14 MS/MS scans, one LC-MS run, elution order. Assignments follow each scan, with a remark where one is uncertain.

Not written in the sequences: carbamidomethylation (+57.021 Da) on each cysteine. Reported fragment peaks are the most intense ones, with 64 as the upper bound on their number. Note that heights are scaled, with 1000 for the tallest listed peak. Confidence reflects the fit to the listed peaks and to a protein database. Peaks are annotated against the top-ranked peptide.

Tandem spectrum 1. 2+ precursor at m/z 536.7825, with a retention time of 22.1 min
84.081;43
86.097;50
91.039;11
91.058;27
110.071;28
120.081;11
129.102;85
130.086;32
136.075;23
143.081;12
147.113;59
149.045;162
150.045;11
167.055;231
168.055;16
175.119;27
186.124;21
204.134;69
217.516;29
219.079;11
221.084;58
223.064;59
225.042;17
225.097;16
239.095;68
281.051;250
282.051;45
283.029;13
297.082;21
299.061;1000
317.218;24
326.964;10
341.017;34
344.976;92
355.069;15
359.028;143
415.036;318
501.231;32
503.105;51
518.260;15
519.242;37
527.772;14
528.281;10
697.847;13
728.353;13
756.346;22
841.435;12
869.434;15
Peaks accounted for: 147.113 y(1) | 204.134 y(2) | 317.218 y(3) | 756.346 b(7) | 869.434 b(8) | 129.102 y(1)-H2O | 130.086 y(1)-NH3 | 186.124 y(2)-H2O | 728.353 a(7) | 841.435 a(8) | 527.772 parent-H2O++ | 84.081 immonium K-NH3 | 86.097 immonium L/I
Shortlist:
#1 CRPSPSALGK [90%]

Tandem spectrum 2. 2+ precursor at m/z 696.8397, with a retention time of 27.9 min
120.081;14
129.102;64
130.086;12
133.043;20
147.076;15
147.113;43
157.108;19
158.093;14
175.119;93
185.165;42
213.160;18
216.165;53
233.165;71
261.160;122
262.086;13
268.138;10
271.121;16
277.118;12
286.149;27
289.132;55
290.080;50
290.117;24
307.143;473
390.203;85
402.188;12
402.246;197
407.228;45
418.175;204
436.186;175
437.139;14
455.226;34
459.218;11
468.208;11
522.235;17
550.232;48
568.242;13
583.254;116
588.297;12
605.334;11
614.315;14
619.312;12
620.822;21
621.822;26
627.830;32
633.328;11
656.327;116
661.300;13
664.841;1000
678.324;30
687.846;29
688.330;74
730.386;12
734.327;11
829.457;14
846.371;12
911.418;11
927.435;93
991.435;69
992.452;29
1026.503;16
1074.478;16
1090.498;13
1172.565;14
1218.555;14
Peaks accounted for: 175.119 y(1) | 402.246 y(3) | 730.386 y(7) | 829.457 y(8) | 734.327 b(6) | 991.435 b(9) | 1090.498 b(10) | 1218.555 b(11) | 157.108 y(1)-H2O | 158.093 y(1)-NH3 | 286.149 y(2)-NH3 | 271.121 b(2)-NH3 | 927.435 b(9)-CH4SO | 1026.503 b(10)-CH4SO | 664.841 parent-CH4SO++ | 687.846 parent-H2O++ | 688.330 parent-NH3++
Shortlist:
#1 RMM[+15.9949]EVAAADVQR [80%]
#2 RM[+15.9949]MEVAAADVQR [10%]
Too few site-determining ions to place the modification firmly.

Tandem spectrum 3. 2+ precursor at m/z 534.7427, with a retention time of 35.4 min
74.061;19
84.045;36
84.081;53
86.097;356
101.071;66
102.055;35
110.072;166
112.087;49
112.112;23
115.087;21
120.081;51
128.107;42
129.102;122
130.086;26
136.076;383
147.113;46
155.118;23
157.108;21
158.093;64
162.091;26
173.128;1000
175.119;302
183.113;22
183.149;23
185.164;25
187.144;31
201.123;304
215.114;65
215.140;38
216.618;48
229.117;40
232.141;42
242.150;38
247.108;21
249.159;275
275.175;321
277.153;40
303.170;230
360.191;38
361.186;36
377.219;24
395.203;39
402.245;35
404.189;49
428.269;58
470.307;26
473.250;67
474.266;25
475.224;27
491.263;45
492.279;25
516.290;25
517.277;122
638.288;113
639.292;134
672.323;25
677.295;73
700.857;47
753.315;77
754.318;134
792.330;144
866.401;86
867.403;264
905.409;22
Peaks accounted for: 175.119 y(1) | 402.245 y(3) | 517.277 y(4) | 677.295 y(5) | 792.330 y(6) | 905.409 y(7) | 277.153 b(2) | 157.108 y(1)-H2O | 158.093 y(1)-NH3 | 249.159 a(2) | 86.097 immonium L/I | 112.087 immonium R-NH3 | 136.076 immonium Y
Shortlist:
#1 YIDCDLNR [99%]

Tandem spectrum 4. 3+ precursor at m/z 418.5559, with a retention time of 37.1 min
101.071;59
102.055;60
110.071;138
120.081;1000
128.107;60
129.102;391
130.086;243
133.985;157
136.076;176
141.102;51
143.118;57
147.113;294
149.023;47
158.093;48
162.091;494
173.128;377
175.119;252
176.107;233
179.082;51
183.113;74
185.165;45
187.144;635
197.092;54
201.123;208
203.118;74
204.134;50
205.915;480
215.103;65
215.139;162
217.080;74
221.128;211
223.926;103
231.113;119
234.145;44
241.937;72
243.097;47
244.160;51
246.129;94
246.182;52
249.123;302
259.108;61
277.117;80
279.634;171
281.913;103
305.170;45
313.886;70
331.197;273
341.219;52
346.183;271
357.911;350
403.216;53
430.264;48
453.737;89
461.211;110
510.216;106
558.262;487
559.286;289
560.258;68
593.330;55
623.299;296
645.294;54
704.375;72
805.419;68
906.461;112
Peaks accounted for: 147.113 y(1) | 246.182 y(2) | 704.375 y(6) | 805.419 y(7) | 403.216 y(7)++ | 906.461 y(8) | 453.737 y(8)++ | 249.123 b(2) | 129.102 y(1)-H2O | 130.086 y(1)-NH3 | 231.113 b(2)-H2O | 221.128 a(2) | 110.071 immonium H | 120.081 immonium F | 136.076 immonium Y
Shortlist:
#1 FTVTTGHYTVK [99%]

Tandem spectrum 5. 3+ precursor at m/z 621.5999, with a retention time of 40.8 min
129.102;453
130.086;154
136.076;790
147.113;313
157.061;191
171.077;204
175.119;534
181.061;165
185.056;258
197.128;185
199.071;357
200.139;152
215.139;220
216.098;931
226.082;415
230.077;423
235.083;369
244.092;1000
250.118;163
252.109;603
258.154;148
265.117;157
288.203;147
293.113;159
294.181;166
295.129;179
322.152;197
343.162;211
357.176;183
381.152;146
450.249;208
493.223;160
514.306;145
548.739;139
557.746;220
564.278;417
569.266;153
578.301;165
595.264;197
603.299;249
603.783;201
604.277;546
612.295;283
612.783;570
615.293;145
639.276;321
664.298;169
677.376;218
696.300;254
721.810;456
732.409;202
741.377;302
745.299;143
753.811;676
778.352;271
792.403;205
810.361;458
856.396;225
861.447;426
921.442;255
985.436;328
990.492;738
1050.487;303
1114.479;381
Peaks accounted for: 175.119 y(1) | 322.152 y(2) | 450.249 y(3) | 578.301 y(4) | 741.377 y(5) | 856.396 y(6) | 985.436 y(7) | 493.223 y(7)++ | 1114.479 y(8) | 557.746 y(8)++ | 639.276 y(9)++ | 696.300 y(10)++ | 753.811 y(11)++ | 810.361 y(12)++ | 244.092 b(2) | 357.176 b(3) | 258.154 y(2)-CH4SO | 514.306 y(4)-CH4SO | 677.376 y(5)-CH4SO | 792.403 y(6)-CH4SO | 921.442 y(7)-CH4SO | 1050.487 y(8)-CH4SO | 548.739 y(8)-H2O++ | 664.298 y(10)-CH4SO++ | 721.810 y(11)-CH4SO++ | 745.299 y(11)-NH3++ | 778.352 y(12)-CH4SO++ | 226.082 b(2)-H2O | 216.098 a(2) | 230.077 internal DN | 265.117 internal YE-CO | 293.113 internal YE | 343.162 internal IDN | 136.076 immonium Y
Shortlist:
#1 NEIDNYEEDYQKM[+15.9949]R [99%]

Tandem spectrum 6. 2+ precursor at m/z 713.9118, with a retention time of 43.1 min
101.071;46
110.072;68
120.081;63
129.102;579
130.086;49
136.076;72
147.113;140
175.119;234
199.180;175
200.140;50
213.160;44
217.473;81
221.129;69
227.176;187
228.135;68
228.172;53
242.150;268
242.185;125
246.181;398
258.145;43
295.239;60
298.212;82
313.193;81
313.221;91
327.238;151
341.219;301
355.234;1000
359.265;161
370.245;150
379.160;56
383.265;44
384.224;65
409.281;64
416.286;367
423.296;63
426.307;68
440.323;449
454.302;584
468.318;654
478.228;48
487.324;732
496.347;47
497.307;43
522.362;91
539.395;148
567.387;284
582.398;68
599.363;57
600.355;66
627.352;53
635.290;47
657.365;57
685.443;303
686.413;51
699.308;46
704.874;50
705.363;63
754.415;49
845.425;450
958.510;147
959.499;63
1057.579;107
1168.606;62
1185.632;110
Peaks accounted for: 147.113 y(1) | 635.290 y(5) | 845.425 y(7) | 958.510 y(8) | 1057.579 y(9) | 1185.632 y(10) | 657.365 y(11)++ | 242.185 b(2) | 370.245 b(3) | 582.398 b(5) | 129.102 y(1)-H2O | 130.086 y(1)-NH3 | 258.145 y(2)-H2O | 1168.606 y(10)-NH3 | 101.071 immonium Q
Shortlist:
#1 LKQVIPLTEEEK [90%]

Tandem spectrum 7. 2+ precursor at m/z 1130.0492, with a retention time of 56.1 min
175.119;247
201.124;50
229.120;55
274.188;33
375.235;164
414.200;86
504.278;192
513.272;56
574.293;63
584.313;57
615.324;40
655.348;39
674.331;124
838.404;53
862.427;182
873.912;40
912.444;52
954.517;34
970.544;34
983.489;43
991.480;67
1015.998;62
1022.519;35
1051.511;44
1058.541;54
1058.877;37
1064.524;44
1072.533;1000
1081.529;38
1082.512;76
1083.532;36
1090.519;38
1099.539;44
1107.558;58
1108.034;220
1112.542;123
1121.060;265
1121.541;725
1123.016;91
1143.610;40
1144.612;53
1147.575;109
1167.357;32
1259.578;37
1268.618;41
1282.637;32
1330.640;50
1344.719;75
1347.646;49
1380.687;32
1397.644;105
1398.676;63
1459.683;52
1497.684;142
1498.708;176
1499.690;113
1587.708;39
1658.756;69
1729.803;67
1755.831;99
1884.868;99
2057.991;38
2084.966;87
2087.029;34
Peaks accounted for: 175.119 y(1) | 274.188 y(2) | 375.235 y(3) | 504.278 y(4) | 862.427 y(8) | 991.480 y(9) | 1147.575 y(10) | 574.293 y(10)++ | 1347.646 y(12) | 674.331 y(12)++ | 838.404 y(15)++ | 873.912 y(16)++ | 1015.998 y(19)++ | 1072.533 y(20)++ | 229.120 b(2) | 414.200 b(4) | 513.272 b(5) | 584.313 b(6) | 655.348 b(7) | 912.444 b(9) | 983.489 b(10) | 1112.542 b(11) | 1268.618 b(12) | 1397.644 b(13) | 1755.831 b(17) | 1884.868 b(18) | 2084.966 b(20) | 1259.578 y(11)-NH3 | 1330.640 y(12)-NH3 | 1459.683 y(13)-NH3 | 1587.708 y(14)-NH3 | 1658.756 y(15)-NH3 | 1729.803 y(16)-NH3 | 201.124 a(2) | 1121.060 parent-H2O++ | 1121.541 parent-NH3++
Shortlist:
#1 DLGQVAAQEAEREGATEETVR [99%]

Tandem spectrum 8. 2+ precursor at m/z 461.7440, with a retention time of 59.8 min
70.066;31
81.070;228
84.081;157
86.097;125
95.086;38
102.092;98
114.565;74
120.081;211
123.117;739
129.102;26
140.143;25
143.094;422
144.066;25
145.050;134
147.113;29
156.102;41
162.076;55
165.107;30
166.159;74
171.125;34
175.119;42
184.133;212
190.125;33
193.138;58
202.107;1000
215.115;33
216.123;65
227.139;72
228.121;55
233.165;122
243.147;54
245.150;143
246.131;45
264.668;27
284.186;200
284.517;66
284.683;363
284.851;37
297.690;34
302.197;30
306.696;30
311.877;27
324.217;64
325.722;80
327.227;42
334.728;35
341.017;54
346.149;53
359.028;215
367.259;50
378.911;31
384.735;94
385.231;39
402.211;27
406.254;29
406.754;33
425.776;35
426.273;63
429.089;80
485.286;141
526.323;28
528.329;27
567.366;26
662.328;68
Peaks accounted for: 175.119 y(1) | 662.328 y(5) | 243.147 b(2)-H2O | 233.165 a(2) | 86.097 immonium L/I | 120.081 immonium F
Shortlist:
#1 FLNLMER [80%]
#2 anything else [20%]

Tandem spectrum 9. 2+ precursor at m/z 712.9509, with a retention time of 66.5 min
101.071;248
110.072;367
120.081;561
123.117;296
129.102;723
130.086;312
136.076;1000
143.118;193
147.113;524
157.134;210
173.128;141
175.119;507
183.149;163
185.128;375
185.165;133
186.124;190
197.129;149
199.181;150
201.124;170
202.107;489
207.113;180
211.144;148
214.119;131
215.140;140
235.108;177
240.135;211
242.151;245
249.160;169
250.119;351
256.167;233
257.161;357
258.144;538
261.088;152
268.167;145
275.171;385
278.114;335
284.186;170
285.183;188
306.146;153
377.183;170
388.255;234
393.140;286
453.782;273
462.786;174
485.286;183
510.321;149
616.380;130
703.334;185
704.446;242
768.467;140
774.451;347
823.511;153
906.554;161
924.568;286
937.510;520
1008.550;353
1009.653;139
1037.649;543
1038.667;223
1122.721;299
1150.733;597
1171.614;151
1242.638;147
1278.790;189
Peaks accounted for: 147.113 y(1) | 275.171 y(2) | 388.255 y(3) | 823.511 b(7) | 924.568 b(8) | 462.786 b(8)++ | 1037.649 b(9) | 1150.733 b(10) | 1278.790 b(11) | 129.102 y(1)-H2O | 130.086 y(1)-NH3 | 257.161 y(2)-H2O | 258.144 y(2)-NH3 | 906.554 b(8)-H2O | 453.782 b(8)-H2O++ | 510.321 b(9)-H2O++ | 1009.653 a(9) | 704.446 parent-NH3++ | 101.071 immonium Q
Shortlist:
#1 LRLQQLATLIQK [90%]
Likely also present: IAAYAYSALSQIR [z=2] - 175.119 y(1) | 185.128 b(2) | 256.167 b(3) | 616.380 y(5) | 774.451 y(7) | 937.510 y(8) | 1008.550 y(9) | 1171.614 y(10)

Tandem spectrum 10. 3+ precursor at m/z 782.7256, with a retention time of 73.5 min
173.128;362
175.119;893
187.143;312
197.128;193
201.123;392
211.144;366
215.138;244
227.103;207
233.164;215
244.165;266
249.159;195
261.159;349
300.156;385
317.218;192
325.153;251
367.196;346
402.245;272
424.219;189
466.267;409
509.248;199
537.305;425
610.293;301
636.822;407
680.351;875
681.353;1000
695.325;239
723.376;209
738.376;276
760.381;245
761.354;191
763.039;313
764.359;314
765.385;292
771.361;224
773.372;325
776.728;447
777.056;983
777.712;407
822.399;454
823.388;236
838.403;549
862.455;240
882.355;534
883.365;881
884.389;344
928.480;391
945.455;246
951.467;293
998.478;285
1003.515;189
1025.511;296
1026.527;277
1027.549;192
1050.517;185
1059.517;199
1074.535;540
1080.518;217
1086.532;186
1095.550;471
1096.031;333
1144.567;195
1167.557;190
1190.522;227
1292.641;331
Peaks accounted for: 175.119 y(1) | 1074.535 y(8) | 1095.550 y(17)++ | 636.822 b(10)++ | 822.399 b(13)++ | 1086.532 b(17)++ | 776.728 parent-H2O+++ | 777.056 parent-NH3+++
Shortlist:
#1 RPVLDREYQDIEEMIFHR [60%]
#2 anything else [40%]

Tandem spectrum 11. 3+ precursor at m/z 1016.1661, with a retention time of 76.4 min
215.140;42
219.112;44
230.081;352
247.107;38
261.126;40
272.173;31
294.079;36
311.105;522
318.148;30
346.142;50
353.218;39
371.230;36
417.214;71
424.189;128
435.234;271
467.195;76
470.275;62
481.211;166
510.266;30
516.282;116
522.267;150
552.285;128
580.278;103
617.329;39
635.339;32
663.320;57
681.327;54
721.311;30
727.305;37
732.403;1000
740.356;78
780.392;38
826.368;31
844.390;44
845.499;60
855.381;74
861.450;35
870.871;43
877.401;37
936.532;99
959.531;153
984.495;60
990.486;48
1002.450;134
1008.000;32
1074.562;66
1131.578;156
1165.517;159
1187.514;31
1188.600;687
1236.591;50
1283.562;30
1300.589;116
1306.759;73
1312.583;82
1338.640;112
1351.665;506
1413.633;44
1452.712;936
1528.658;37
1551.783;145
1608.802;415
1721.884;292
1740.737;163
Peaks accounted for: 510.266 y(4) | 740.356 y(6) | 855.381 y(7) | 1002.450 y(8) | 1165.517 y(9) | 1312.583 y(10) | 1413.633 y(11) | 1528.658 y(12) | 1740.737 y(14) | 870.871 y(14)++ | 1338.640 y(23)++ | 371.230 b(3) | 1306.759 b(12) | 353.218 b(3)-H2O | 215.140 a(2)
Shortlist:
#1 EIKPPFKPAVAQPDDTFYFDTEFTSR [90%]
Likely also present: YM[+15.9949]IGVTYGGDNIPLSPYR [z=2] - 311.105 b(2) | 424.189 b(3) | 435.234 y(3) | 481.211 b(4) | 522.267 y(4) | 580.278 b(5) | 681.327 b(6) | 732.403 y(6) | 844.390 b(7) | 959.531 y(8) | 1074.562 y(9) | 1131.578 y(10) | 1188.600 y(11) | 1300.589 b(12) | 1351.665 y(12) | 1452.712 y(13) | 1551.783 y(14) | 1608.802 y(15) | 1721.884 y(16)

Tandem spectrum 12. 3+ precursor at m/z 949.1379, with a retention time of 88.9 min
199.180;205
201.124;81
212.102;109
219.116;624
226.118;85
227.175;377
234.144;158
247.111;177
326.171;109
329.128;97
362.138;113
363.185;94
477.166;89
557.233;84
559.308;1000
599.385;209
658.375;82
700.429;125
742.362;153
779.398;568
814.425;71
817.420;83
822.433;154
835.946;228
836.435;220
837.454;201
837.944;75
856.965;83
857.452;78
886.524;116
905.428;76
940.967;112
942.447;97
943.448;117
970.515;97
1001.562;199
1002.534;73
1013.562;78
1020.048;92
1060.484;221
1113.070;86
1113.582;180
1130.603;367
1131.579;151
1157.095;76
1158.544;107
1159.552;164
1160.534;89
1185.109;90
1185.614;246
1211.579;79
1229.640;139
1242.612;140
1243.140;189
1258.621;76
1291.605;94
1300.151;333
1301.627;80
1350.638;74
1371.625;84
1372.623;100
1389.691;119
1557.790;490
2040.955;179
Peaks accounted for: 234.144 y(2) | 363.185 y(3) | 559.308 y(5) | 658.375 y(6) | 856.965 y(14)++ | 970.515 y(16)++ | 1020.048 y(17)++ | 1185.109 y(21)++ | 1242.612 y(22)++ | 1300.151 y(23)++ | 247.111 b(2) | 362.138 b(3) | 477.166 b(4) | 219.116 a(2) | 943.448 parent-NH3+++ | 326.171 internal PVE | 1185.614 y(21)++ M+1
Shortlist:
#1 M[+15.9949]VDDGSGEVQVWRIEDLELVPVESK [90%]

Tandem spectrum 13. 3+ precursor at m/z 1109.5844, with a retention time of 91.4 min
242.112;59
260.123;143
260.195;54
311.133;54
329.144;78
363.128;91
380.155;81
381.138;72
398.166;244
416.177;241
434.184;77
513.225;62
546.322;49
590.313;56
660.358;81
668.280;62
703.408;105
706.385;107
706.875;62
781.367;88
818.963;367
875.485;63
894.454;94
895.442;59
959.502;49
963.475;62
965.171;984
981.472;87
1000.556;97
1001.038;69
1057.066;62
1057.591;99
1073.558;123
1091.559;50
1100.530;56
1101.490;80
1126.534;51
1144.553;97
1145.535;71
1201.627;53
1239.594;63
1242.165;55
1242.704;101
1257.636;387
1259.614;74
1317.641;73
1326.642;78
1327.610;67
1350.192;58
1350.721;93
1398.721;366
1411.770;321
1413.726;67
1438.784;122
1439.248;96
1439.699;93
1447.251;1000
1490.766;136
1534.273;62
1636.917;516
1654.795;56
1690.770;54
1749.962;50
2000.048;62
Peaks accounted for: 260.195 y(2) | 546.322 y(5) | 660.358 y(6) | 1073.558 y(9) | 1201.627 y(10) | 1411.770 y(12) | 706.385 y(12)++ | 1636.917 y(14) | 818.963 y(14)++ | 1000.556 y(17)++ | 1242.165 y(21)++ | 1447.251 y(25)++ | 1490.766 y(26)++ | 260.123 b(3) | 434.184 b(5) | 1101.490 b(11) | 1534.273 b(28)++ | 1438.784 y(25)-NH3++ | 242.112 b(3)-H2O | 329.144 b(4)-H2O | 416.177 b(5)-H2O | 513.225 b(6)-H2O
Shortlist:
#1 TGTSSPPSEQELLSYIPKPLQWQVNTANIK [90%]

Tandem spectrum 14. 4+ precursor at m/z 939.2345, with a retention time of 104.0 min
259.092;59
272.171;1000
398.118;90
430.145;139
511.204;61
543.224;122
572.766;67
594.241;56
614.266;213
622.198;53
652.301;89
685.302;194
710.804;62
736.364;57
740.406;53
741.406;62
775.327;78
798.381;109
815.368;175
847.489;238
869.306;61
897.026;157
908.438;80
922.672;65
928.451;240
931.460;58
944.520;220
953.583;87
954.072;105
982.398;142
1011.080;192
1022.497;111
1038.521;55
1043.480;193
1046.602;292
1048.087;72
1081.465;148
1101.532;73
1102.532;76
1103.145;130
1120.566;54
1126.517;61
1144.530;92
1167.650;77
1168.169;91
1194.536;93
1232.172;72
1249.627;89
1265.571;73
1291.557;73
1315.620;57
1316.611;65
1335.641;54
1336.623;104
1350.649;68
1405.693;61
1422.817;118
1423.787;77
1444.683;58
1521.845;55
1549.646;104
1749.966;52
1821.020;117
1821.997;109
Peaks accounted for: 272.171 y(2) | 944.520 y(8) | 847.489 y(15)++ | 897.026 y(16)++ | 1011.080 y(18)++ | 1046.602 y(19)++ | 1103.145 y(20)++ | 1167.650 y(21)++ | 1232.172 y(22)++ | 652.301 b(6) | 815.368 b(7) | 928.451 b(8) | 1043.480 b(9) | 1144.530 b(10) | 572.766 b(10)++ | 1291.557 b(11) | 710.804 b(12)++ | 1549.646 b(13) | 775.327 b(13)++ | 1405.693 b(25)++ | 1126.517 b(10)-H2O | 259.092 internal EE
Shortlist:
#1 HTIQGDYIDTM[+15.9949]EEIADLVGVRPNILPLVFTDPR [90%]

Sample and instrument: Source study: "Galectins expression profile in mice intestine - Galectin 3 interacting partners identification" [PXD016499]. The sample under study is from Mus musculus. Conditions of this sample: strain: C57BL/6; material: jejunum enterocytes. The peptides come from proteins digested with trypsin. Fragmentation method: HCD.